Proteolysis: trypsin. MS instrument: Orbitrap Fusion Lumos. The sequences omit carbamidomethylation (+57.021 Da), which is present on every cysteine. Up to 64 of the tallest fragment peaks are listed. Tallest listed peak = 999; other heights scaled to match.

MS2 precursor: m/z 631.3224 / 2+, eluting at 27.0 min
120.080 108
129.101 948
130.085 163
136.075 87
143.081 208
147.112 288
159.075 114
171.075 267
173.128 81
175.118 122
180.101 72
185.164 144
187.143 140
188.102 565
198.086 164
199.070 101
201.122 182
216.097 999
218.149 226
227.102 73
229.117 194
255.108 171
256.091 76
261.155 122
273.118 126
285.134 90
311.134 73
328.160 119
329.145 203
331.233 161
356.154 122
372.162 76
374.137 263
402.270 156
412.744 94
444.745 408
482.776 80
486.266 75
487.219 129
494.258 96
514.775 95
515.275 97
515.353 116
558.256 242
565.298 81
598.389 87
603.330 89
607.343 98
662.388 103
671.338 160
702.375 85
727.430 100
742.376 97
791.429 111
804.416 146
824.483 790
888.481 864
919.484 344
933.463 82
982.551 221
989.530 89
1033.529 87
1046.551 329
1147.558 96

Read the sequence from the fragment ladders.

The precursor is at m/z 631.3224, its charge is 2+, and its neutral mass is 1260.630 Da.

y series, C-terminal residue first, counted from water plus a proton (19.018):
y1 147.112: +128.094 = K
y2 218.149: +71.037 = A
y3 331.233: +113.084 = L/I
y4 402.270: +71.037 = A
y5 515.353: +113.083 = L/I
y6 662.388: +147.035 = M(+15.99)
y7 791.429: +129.041 = E
y8 888.481: +97.052 = P
y9 989.530: +101.049 = T
y10 1046.551: +57.021 = G
Intact peptide (MH+) less the final y ion: 215.09 = a gap that fits N + T, or Q + S (order open)

b ions read from the N-terminal end; the starting point is a proton (1.007):
b2 216.097: +215.090 = a gap that fits N + T, or Q + S (order open)
b3 273.118: +57.021 = G

That gives [215.090 Da]GTPEM(ox)LALAK; these steps do not settle the rest. L stands for leucine or isoleucine, which have the same mass.

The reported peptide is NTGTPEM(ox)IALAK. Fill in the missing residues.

The gap of 215.090 is NT, calculated 215.091.
Peptide mass: 1260.638 Da (calculated).

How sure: 0.99
Explained peaks: 129.101: y1-H2O, 130.085: y1-NH3, 147.112: y1, 159.075: int TG, 188.102: a2, 198.086: b2-H2O, 199.070: b2-NH3, 201.122: y2-NH3, 216.097: b2, 218.149: y2, 227.102: int PE, 255.108: b3-H2O, 256.091: b3-NH3, 273.118: b3, 331.233: y3, 356.154: b4-H2O, 374.137: int PEM(ox), 402.270: y4, 412.744: y8-CH4SO 2+, 444.745: y8 2+, 486.266: y9-H2O 2+, 487.219: int PEM(ox)I, 514.775: y10-H2O 2+, 515.275: y10-H2O 2+ isotope, 515.353: y5, 558.256: int PEM(ox)IA, 565.298: y11-H2O 2+, 598.389: y6-CH4SO, 662.388: y6, 671.338: int PEM(ox)IAL, 727.430: y7-CH4SO, 791.429: y7, 824.483: y8-CH4SO, 888.481: y8, 982.551: y10-CH4SO, 989.530: y9, 1046.551: y10